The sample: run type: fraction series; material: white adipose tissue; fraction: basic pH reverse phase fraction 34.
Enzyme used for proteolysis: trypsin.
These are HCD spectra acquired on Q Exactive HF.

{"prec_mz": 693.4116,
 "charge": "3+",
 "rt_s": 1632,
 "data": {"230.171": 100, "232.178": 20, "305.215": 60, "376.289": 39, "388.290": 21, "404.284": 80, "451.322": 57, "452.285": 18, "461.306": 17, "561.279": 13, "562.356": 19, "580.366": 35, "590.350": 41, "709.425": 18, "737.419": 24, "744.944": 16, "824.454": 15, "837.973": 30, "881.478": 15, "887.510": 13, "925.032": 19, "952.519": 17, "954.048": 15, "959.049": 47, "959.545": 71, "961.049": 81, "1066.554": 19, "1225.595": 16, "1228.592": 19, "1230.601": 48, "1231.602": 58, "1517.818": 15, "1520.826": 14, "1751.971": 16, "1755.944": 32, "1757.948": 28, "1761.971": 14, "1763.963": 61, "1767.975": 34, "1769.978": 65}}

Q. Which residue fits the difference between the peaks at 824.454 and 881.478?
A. That is a gap of 57.024, so it matches glycine (G) (residue mass 57.021).

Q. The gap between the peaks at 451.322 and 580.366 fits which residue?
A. Spacing 129.044 -> glutamate (E), residue mass 129.043.

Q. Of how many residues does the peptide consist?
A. Residue count: 11.

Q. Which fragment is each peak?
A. 305.22: cleaved tag, 376.29: a1, 404.28: b1, 451.32: y1, 461.31: b2, 562.36: a3, 580.37: y2, 590.35: b3, 709.43: a4, 737.42: b4, 744.94: y8 2+, 824.45: b5, 837.97: y10 2+, 881.48: b6, 952.52: b7, 1066.55: b8

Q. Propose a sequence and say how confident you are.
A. (tmtpro)-VGEFSGANK(tmtpro)EK(tmtpro), probability 0.99

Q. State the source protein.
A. Thioredoxin (Txn, P10639), residues 86 to 96.